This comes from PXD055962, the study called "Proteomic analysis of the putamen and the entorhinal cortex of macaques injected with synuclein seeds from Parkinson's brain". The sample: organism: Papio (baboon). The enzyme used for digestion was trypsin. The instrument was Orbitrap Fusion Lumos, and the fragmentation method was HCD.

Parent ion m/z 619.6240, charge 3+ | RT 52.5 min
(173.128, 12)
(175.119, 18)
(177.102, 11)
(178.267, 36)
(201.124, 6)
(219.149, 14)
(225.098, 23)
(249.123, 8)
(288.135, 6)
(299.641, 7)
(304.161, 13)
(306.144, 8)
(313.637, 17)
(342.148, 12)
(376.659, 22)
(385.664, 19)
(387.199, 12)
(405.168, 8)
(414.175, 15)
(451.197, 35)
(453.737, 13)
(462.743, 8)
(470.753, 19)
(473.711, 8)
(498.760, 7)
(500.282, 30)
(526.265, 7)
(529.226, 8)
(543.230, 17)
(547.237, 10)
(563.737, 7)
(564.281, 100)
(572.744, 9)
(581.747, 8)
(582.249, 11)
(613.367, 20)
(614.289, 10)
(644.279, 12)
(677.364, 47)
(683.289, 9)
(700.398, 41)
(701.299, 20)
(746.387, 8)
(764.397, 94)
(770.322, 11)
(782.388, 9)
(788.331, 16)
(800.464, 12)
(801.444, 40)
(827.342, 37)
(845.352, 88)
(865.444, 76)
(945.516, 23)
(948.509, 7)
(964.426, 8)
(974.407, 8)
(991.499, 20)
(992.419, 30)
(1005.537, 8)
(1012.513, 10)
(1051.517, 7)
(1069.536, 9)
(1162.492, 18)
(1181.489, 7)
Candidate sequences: {"HSFGGGTGSGFTSLLM[+15.9949]ER": "99%"}
Modifications: oxidation on M16
Calculated monoisotopic mass: 1855.8523 Da
Error: -1.1 ppm
Matched intensity: 80%
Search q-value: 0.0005
Cleavage: one end was not made by the enzyme
Residues the ladder does not order: H1-S2, F3-G6
Assigned peaks:
ion	m/z
int. SL-CO	173.128
y1	175.119
int. SL	201.124
b2	225.098
int. FT	249.123
int. GFT-H2O	288.135
y2	304.161
int. GFT	306.144
b7-H2O²⁺	313.637
b8-H2O²⁺	342.148
b9-H2O²⁺	385.664
y3-CH4SO	387.199
b10-H2O²⁺	414.175
y3	451.197
y4-CH4SO	500.282
y9-H2O²⁺	526.265
b6	543.230
b12²⁺	547.237
y4	564.281
b13-H2O²⁺	581.747
b13-H2O²⁺+i	582.249
y5-CH4SO	613.367
b7	644.279
y5	677.364
b8-H2O	683.289
y6-CH4SO	700.398
b8	701.299
y6-H2O	746.387
y6	764.397
b9-H2O	770.322
b9	788.331
y7-CH4SO	801.444
b10-H2O	827.342
b10	845.352
y7	865.444
y8-CH4SO	948.509
a11	964.426
b11-H2O	974.407
b11	992.419
y9-CH4SO	1005.537
y8	1012.513
y9-H2O	1051.517
y9	1069.536
b13-H2O	1162.492